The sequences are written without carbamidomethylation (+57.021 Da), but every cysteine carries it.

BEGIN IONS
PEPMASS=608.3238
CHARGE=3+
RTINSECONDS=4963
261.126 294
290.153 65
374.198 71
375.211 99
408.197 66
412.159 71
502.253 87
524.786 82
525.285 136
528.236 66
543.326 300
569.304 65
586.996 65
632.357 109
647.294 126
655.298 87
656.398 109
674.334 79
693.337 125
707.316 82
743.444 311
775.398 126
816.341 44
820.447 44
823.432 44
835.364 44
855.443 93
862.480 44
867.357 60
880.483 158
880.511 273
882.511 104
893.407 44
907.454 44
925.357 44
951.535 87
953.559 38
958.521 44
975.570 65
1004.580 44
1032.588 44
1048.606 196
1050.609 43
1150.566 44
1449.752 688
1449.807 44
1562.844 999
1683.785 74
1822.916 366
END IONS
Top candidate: LM[+15.9949]IGETNPAHSLPGTIR (99%)
Molecular formula: C78H131N23O25S
Theoretical neutral mass: 1821.9407 Da
Error: +4.9 ppm
Share of listed intensity explained: 53%
Backbone bonds with an ion: 9 of 16
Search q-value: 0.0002
Organism: Xenopus laevis
Neutral mass: 1821.950 Da
Residues whose order the peaks leave open: G4-N7, P13-R17
Ions assigned: y15 = 1562.844; y14 = 1449.752; y7 = 743.444; y5 = 543.326; b2 = 261.126; y8 = 880.511; y10 = 1048.606; y6 = 656.398; y16++ = 855.443; y9 = 951.535; y8-H2O = 862.480

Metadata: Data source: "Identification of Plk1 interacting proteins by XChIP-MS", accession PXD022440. Origin (species): Xenopus laevis. Sample conditions: material: chromatin immunoprecipitate from sperm nuclei replicated in egg extract; extract: formaldehyde cross-linked chromatin immunoprecipitation, in-gel tryptic digest. Enzymatic digestion was performed using trypsin. Recorded on TripleTOF 4600.